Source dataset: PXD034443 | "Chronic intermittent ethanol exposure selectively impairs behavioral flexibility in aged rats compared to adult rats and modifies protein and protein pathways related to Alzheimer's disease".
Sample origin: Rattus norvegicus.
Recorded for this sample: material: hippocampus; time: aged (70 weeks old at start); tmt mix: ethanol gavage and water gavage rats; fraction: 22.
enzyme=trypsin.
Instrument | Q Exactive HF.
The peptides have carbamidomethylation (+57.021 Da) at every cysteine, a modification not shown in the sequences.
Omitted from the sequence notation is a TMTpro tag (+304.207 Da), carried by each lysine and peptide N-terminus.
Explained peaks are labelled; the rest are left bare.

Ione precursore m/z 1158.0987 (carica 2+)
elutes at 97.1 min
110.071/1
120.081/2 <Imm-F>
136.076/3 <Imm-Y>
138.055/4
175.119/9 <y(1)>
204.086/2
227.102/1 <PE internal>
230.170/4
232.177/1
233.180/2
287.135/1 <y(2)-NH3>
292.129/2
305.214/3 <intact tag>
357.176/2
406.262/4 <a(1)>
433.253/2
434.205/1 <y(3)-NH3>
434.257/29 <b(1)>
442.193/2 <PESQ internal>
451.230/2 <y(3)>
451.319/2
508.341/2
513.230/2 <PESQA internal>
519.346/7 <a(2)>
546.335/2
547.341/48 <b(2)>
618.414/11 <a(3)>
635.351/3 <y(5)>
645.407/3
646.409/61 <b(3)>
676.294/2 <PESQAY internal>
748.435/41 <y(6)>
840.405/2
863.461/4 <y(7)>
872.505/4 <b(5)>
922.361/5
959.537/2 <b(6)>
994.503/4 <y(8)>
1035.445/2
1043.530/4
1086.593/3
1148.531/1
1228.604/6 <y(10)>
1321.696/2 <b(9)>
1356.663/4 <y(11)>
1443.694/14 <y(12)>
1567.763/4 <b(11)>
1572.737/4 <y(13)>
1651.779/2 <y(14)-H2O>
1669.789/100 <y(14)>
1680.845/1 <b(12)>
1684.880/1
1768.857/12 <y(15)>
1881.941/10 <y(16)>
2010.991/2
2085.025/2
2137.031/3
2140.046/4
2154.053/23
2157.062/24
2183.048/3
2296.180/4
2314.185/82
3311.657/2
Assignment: ELVPESQAYMDLLAFER [0.99]
Modified residues: only the fixed ones
Molecular formula: C98[13C]7H164N22[15N]2O32S
Calculated mass: 2314.1840 Da
Mass error: -0.5 ppm
Explained intensity: 68%
Neutral mass: 2314.183 Da